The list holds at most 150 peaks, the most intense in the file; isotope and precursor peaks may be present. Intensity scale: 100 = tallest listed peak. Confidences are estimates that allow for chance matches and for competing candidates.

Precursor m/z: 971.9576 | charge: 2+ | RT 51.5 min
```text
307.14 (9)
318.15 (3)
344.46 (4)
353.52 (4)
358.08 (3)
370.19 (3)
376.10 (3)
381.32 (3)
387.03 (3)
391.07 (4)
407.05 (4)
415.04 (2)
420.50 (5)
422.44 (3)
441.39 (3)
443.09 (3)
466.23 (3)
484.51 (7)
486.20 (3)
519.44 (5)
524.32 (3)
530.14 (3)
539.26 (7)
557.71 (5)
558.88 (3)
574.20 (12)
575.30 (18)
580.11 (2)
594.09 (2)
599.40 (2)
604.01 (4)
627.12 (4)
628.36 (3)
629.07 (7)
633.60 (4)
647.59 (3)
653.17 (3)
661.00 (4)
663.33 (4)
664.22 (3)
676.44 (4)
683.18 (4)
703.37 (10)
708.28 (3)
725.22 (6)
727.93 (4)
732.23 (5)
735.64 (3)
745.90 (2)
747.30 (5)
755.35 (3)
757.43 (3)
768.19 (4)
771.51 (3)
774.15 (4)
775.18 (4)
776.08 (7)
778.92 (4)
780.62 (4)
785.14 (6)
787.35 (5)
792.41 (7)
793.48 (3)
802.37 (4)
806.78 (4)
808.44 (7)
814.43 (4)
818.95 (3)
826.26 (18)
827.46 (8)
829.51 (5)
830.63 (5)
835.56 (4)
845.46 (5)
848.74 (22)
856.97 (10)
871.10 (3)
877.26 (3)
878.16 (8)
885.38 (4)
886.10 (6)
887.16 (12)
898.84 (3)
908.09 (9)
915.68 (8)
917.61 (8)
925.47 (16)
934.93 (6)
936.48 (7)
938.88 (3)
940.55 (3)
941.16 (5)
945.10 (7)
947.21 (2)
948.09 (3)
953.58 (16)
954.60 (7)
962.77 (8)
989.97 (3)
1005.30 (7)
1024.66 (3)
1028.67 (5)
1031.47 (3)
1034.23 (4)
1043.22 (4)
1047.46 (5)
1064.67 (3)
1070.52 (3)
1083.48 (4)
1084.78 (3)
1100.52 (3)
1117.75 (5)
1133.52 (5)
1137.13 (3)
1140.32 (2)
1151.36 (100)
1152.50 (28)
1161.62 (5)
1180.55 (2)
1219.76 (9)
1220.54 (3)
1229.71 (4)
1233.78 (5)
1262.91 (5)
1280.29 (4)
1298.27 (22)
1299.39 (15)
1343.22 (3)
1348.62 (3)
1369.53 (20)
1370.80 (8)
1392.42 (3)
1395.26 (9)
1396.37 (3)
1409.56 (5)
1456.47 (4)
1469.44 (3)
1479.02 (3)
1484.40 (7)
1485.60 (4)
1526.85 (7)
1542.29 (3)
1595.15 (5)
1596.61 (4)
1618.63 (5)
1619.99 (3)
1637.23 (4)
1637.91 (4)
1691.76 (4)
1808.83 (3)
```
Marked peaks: 307.14: y2 +C(cam)K; 663.33: y5 +DKI; 826.26: y6 +Y; 925.47: y7 +V; 1151.36: y9 +PE; 1298.27: y10 +F; 1369.53: y11 +A; 887.16: y14^2+ +C(cam)QD; 915.68: y15^2+ +G; 574.20: b5; 1395.26: b12; 1133.52: y9-H2O; 627.12: b6-H2O; 774.15: b7-H2O; 775.18: b7-NH3; 1618.63: b14-H2O; 1152.50: y9 iso1; 1299.39: y10 iso1; 1396.37: b12 iso1
Leading candidate: LGC(cam)QDAFPEVYDKIC(cam)K
Certainty: almost certain
Modified residues: carbamidomethylation on C3 and carbamidomethylation on C15; Calculated monoisotopic mass: 1941.8965 Da; Error: +2.1 ppm; Share of listed intensity explained: 33%; Protein: Delta(24)-sterol reductase (DHCR24, Q15392); Taxon: Homo sapiens; Observed mass: 1941.901 Da; Order taken from the database: C3-D5, P8-E9, K13-I14, C15-K16

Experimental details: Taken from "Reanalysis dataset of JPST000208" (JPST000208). The biological material was derived from Homo sapiens. Recorded for this sample: material: cultured cells; health: colorectal cancer; mixed cell lines: SW480 (non-metastatic) and SW620 (metastatic). The protease here was trypsin. Tandem mass spectra were obtained on LTQ Orbitrap Velos. Expect fragment mass errors of up to 0.5 m/z.